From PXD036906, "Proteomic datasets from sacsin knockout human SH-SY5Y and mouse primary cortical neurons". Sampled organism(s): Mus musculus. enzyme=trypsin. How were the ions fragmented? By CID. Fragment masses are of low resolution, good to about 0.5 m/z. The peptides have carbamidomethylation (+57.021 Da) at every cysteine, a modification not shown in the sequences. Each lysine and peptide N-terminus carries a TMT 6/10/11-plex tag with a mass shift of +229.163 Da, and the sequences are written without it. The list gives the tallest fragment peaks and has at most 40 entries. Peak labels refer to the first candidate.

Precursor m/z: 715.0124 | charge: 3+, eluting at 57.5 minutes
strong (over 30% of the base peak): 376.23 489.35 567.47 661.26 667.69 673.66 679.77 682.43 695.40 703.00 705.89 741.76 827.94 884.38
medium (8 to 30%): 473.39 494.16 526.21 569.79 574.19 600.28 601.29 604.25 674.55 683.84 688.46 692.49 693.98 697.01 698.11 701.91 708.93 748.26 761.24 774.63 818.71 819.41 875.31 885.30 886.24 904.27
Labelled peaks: 376.23 = y1, 489.35 = y2, 604.25 = y3, 661.26 = y4, 748.26 = y5, 569.79 = y8²⁺, 601.29 = b4, 904.27 = b7, 741.76 = b12²⁺, 827.94 = b14²⁺, 884.38 = b15²⁺, 494.16 = b8-H2O²⁺, 574.19 = b9-H2O²⁺, 761.24 = b13-H2O²⁺, 875.31 = b15-H2O²⁺, 708.93 = p-H2O³⁺
Interpretation: TNGVTDSTCDDSGDLK
Confidence: 0.99
Precursor error: +0.1 ppm; Share of listed intensity explained: 40%; Cleavages seen: 8 of 15; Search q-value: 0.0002